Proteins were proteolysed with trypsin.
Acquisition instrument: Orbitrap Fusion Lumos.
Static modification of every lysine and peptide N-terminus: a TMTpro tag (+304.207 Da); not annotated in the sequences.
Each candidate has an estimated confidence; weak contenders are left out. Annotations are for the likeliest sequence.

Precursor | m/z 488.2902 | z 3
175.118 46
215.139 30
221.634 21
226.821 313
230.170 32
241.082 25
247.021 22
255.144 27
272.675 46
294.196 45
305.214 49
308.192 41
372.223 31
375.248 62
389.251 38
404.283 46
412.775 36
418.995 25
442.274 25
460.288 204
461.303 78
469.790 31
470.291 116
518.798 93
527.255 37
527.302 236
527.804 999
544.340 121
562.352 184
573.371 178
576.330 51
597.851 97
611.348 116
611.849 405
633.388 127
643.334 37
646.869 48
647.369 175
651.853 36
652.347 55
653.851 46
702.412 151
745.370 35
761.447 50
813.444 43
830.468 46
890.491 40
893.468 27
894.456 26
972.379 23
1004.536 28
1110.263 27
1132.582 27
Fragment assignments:
175.12 y1 +R
389.25 y3 +TL
460.29 y4 +A
573.37 y5 +L
702.41 y6 +E
830.47 y7 +Q
404.28 b1 +V
461.30 b2 +G
562.35 b3 +T
633.39 b4 +A
761.45 b5 +Q
890.49 b6 +E
372.22 y3-NH3
442.27 y4-H2O
813.44 y7-NH3
544.34 b3-H2O
305.21 cleaved tag
Possible identities:
#1 VGTAQELATLR: 0.99
Modified residues: only the fixed ones | Elemental formula: C57[13C]7H112N16[15N]2O20 | Calculated mass: 1461.8476 Da | Share of listed intensity explained: 29% | Bonds covered: 9 of 10 | Measured neutral mass: 1461.849 Da